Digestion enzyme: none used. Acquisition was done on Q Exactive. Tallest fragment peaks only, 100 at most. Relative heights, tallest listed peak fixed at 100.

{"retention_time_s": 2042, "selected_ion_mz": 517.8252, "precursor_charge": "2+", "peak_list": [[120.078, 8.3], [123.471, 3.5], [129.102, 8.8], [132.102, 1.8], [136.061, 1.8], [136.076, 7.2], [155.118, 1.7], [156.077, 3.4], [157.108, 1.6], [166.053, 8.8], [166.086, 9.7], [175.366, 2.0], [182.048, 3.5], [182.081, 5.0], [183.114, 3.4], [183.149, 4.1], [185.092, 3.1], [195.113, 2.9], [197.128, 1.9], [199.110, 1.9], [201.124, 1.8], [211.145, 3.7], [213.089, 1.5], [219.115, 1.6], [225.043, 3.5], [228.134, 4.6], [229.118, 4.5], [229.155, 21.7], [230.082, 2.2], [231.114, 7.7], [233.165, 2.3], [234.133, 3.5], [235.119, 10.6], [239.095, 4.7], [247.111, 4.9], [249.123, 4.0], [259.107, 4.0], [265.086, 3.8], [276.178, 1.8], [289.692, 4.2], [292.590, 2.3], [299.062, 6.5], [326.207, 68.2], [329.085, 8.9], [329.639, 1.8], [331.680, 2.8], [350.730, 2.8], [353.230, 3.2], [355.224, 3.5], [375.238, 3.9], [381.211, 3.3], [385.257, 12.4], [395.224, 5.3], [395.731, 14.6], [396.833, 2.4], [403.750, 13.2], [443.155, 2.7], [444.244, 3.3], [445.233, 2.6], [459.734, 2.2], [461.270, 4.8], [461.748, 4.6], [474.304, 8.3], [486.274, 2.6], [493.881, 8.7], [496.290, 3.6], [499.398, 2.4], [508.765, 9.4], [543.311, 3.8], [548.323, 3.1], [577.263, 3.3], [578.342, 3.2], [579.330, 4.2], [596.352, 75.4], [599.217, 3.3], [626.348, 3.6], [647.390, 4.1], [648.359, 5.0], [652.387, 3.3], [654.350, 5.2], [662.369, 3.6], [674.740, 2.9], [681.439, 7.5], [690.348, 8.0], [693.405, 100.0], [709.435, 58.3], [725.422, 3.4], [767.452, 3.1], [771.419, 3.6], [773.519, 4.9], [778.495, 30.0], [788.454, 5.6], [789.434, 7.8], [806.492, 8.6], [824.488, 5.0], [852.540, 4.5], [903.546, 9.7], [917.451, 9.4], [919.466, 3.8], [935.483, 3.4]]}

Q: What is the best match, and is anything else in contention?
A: RPVKDIPPL - 98%

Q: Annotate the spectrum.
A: y1 (132.102), y2-H2O (211.145), y2 (229.155), y3 (326.207), b3 (353.230), b6 2+ (355.224), b7 2+ (403.750), b5-H2O (578.342), b5-NH3 (579.330), b5 (596.352), a6 (681.439), b6 (709.435), a7 (778.495), b7 (806.492), b8 (903.546)